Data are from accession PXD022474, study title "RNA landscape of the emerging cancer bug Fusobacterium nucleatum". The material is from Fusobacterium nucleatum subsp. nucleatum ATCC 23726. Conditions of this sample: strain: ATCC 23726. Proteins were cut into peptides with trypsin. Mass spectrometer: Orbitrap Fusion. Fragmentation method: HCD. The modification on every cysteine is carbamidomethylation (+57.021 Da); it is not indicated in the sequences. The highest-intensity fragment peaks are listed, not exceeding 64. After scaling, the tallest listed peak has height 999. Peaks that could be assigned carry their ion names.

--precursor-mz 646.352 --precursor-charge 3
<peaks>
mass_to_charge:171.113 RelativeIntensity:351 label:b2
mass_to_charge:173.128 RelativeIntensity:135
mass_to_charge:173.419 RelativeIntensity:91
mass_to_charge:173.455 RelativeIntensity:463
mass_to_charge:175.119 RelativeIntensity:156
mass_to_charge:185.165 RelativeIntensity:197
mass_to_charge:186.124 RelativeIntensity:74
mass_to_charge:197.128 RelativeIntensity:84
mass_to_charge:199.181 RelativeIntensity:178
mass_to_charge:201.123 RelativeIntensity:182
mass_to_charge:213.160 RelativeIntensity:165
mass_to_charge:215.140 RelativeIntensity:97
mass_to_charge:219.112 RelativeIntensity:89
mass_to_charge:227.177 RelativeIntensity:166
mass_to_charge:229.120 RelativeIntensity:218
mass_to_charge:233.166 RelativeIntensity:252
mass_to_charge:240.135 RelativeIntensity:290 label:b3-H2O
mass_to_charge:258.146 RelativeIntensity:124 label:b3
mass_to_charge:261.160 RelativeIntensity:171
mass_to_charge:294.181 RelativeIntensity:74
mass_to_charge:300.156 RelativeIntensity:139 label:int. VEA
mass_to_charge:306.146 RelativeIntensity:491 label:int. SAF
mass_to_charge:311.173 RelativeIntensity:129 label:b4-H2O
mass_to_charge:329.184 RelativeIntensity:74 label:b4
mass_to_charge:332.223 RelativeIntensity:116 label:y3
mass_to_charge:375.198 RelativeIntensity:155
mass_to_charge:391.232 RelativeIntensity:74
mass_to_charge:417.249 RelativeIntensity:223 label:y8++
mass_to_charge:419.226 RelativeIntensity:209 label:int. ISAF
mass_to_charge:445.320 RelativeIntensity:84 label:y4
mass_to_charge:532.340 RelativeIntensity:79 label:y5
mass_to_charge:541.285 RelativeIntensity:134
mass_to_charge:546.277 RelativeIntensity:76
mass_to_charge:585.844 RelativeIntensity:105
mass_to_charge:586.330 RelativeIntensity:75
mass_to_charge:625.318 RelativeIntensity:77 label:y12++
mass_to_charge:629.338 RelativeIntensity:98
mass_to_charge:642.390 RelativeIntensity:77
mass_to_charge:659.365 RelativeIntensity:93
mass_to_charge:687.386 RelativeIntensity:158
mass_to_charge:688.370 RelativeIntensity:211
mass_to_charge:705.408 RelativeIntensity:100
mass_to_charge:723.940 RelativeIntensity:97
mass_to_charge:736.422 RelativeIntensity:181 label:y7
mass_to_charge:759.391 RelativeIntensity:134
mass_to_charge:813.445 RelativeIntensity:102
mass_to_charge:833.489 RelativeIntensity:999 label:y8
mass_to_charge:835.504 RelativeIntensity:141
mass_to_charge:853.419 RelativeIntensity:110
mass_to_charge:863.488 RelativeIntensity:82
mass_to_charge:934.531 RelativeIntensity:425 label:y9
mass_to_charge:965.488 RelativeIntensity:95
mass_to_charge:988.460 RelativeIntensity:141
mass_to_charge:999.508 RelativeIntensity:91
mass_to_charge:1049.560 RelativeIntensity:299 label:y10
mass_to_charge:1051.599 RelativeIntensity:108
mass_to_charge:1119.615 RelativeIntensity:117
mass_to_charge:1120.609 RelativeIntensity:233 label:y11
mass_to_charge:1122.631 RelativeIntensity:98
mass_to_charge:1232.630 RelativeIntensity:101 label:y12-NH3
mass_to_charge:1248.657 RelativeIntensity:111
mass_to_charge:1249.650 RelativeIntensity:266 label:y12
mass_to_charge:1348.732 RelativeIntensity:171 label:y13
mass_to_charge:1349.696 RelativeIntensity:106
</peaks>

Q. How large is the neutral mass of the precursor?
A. 1936.034 Da, i.e. (m/z − 1.00728) × 3.

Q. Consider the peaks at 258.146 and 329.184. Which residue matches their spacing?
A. The residue mass of alanine (A) is 71.037, which matches the gap of 71.038.

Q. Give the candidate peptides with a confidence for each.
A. GISAFIVEAN(deam)TPGFSIGKK
P(correct): 98%